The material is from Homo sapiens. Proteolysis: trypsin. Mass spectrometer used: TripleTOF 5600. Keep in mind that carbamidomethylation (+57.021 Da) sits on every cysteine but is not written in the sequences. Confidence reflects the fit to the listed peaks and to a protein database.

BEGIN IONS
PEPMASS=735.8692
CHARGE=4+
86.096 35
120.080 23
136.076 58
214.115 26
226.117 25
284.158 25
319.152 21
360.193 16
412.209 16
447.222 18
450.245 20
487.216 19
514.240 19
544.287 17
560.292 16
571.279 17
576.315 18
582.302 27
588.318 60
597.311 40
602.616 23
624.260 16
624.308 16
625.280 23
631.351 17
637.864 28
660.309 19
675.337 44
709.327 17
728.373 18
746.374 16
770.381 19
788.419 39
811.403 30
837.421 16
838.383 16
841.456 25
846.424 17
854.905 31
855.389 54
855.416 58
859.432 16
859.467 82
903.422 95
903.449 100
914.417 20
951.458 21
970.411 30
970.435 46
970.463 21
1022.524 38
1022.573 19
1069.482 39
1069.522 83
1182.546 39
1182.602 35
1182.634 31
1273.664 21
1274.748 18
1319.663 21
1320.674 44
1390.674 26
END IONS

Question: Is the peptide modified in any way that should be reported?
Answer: Modifications to report: none.

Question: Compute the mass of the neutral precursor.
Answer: 2939.448 Da, found by subtracting 1.00728 from the m/z and multiplying the difference by 4.

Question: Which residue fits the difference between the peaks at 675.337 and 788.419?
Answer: Observed difference: 113.082. Matching residue: leucine or isoleucine (L/I). Residue mass: 113.084.

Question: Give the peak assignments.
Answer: y3 +FQR (450.25), y4 +F (597.31), y6 +EE (855.39), y7 +D (970.44), y8 +V (1069.48), y9 +L (1182.60), y11 +AH (1390.67), y15^2+ (854.91), y16^2+ +P (903.42), y16^3+ (602.62), b3 +SPV (284.16), b4 +Y (447.22), b6 +LD (675.34), b7 +L (788.42), b8 +A (859.47), b9 +Y (1022.52), b12 +LPS (1319.66), y5-NH3 (709.33), y6-NH3 (838.38), y17-NH3^2+ (951.46), y21-NH3^2+ (1182.55), b8-H2O (841.46), internal-PVY (360.19), internal-PSGSSA (487.22), imm. L/I (86.10), imm. F (120.08), imm. Y (136.08)

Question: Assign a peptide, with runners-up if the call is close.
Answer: SPVYLDLAYLPSGSSAHLVDEEFFQR (prob. 99%)

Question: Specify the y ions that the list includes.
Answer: y3, y4, y6, y7, y8, y9, y11, y15 and y16.

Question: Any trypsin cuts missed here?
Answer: No missed sites.